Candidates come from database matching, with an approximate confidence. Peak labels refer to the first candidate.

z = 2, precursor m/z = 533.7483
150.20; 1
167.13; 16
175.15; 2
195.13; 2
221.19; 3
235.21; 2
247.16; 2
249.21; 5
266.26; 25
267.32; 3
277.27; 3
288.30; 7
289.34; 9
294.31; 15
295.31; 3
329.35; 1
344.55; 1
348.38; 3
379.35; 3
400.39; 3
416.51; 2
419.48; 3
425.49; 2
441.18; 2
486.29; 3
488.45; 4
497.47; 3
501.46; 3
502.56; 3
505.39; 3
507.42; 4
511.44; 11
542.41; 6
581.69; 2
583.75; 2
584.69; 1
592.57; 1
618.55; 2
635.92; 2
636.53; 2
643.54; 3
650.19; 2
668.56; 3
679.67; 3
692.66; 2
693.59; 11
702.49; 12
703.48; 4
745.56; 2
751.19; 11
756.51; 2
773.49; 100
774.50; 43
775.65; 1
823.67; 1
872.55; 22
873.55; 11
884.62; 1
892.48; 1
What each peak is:
| m/z | ion |
|---|---|
| 379.35 | y3+ |
| 542.41 | y4+ |
| 702.49 | y5+ |
| 773.49 | y6+ |
| 872.55 | y7+ |
| 294.31 | b2+ |
| 892.48 | b7+ |
| 277.27 | b2-NH3+ |
| 507.42 | b4-H2O+ |
| 167.13 | a1+ |
| 266.26 | a2+ |
| 703.48 | y5+ isotope |
| 774.50 | y6+ isotope |
| 873.55 | y7+ isotope |
Candidate sequences: {"[+57.0215]-HVAC[+57.0215]YGFR": 0.50, "H[+57.0215]VAC[+57.0215]YGFR": 0.40}
Same sequence; the site is what is uncertain.
Source protein: Focal adhesion kinase 1 (PTK2, Q05397)
Residues: 79-86
Species: Homo sapiens
Precursor neutral mass: 1065.482 Da

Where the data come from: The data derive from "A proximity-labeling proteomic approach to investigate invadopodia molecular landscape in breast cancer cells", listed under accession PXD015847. The material is from Homo sapiens. Sample conditions: strain: MDA-MB-231; material: cells; extract: avidin pulldown of biotinylated proteins. Peptides were produced with trypsin as the protease. The spectra were recorded on LTQ Orbitrap Velos. Expect fragment mass errors of up to 0.5 m/z.